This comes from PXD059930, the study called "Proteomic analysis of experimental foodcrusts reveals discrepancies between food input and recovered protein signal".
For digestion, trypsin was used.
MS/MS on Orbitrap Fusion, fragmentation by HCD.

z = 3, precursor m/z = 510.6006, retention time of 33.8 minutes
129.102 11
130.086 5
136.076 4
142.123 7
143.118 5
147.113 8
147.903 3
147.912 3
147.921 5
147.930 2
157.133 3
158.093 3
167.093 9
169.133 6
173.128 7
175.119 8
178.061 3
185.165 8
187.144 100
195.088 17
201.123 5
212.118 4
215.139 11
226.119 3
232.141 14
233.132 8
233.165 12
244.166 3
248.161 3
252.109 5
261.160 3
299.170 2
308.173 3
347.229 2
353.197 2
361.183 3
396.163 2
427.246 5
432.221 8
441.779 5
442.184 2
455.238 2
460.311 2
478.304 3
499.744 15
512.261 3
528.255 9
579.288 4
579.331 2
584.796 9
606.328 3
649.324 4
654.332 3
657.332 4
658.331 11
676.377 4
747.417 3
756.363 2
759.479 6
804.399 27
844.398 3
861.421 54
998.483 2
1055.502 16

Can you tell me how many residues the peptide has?
Residue count: 14.

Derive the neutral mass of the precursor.
First m/z − 1.00728, then × 3: 1528.780 Da.

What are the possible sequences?
TIFIGHGPQFAEGR (99%)

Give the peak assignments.
158.093 is y1-17; 167.093 is GH-28 internal; 175.119 is y1; 187.144 is a2; 195.088 is GH internal; 215.139 is b2; 226.119 is PQ internal; 232.141 is y2; 233.165 is IF-28 internal; 252.109 is GHG internal; 261.160 is IF internal; 308.173 is IGH internal; 361.183 is y3; 432.221 is y4; 455.238 is FIGH internal; 499.744 is y9^2+; 528.255 is y10^2+; 579.288 is y5; 584.796 is y11^2+; 649.324 is y12-18^2+; 658.331 is y12^2+; 804.399 is y7; 844.398 is y8-17; 861.421 is y8; 998.483 is y9; 1055.502 is y10